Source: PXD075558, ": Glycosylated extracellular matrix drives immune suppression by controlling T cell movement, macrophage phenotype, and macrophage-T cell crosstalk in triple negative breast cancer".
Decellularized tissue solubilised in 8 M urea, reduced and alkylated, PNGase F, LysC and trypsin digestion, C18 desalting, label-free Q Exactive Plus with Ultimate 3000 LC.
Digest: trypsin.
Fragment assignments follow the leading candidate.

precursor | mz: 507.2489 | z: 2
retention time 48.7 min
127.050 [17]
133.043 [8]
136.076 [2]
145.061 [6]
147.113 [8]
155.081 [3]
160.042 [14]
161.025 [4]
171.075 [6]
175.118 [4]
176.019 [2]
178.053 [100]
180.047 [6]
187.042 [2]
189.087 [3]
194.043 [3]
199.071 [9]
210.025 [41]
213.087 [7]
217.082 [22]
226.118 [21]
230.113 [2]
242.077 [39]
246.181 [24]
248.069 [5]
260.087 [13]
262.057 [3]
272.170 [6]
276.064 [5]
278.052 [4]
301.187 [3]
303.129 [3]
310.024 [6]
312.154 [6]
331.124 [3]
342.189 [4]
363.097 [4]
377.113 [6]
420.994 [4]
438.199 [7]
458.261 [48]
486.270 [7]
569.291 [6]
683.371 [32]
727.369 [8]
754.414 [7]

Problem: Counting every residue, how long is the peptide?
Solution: 9 amino acid residues.

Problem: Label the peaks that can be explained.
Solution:
mz,ion
145.061,b1
147.113,y1
242.077,b2-H2O
246.181,y2
260.087,b2
303.129,a3
312.154,internal-PDV
331.124,b3
342.189,y6^2
438.199,internal-PQPD
458.261,y4
569.291,y5-NH3
683.371,y6
754.414,y7

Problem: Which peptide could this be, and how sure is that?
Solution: [Carbamyl]-TDAPQPDVK - high

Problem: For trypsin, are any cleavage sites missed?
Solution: No.

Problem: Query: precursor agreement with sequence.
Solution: The mass error is +0.7 ppm, as the calculated m/z is 507.2485.